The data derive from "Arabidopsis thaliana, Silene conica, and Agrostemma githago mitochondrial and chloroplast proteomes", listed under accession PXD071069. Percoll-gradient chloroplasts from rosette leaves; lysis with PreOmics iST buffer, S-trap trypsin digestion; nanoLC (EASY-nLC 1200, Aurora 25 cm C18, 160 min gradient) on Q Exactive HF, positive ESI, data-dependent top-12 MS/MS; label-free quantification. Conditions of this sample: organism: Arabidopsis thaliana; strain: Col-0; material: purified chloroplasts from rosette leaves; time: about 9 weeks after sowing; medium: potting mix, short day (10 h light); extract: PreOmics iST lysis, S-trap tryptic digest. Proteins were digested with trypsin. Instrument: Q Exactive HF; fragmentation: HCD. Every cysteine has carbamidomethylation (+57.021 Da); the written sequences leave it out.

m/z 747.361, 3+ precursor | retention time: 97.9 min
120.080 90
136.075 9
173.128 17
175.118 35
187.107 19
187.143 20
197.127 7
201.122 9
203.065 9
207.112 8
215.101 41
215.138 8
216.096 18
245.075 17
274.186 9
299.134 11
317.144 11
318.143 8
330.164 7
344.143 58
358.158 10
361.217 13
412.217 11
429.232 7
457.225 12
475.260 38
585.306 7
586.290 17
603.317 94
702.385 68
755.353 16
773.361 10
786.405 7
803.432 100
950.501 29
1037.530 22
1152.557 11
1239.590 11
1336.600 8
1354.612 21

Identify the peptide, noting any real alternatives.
{"VDEISQTIDSDSFTVQNSVR": 0.99}

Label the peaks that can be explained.
- y1, 175.118
- y2, 274.186
- y3, 361.217
- y4, 475.260
- y5, 603.317
- y6, 702.385
- y7, 803.432
- y8, 950.501
- y9, 1037.530
- y10, 1152.557
- y11, 1239.590
- y12, 1354.612
- b2, 215.101
- b3, 344.143
- b4, 457.225
- b7, 773.361
- y5-H2O, 585.306
- y5-NH3, 586.290
- y7-NH3, 786.405
- y12-H2O, 1336.600
- b7-H2O, 755.353
- a2, 187.107
- a4, 429.232
- int. IS-CO, 173.128
- int. TI-CO, 187.143
- int. TI-H2O, 197.127
- int. IS, 201.122
- int. DS, 203.065
- int. TI, 215.138
- int. SQ, 216.096
- int. DE, 245.075
- int. SQT-H2O, 299.134
- int. SQT, 317.144
- int. EIS, 330.164
- int. DEI, 358.158
- immonium F, 120.080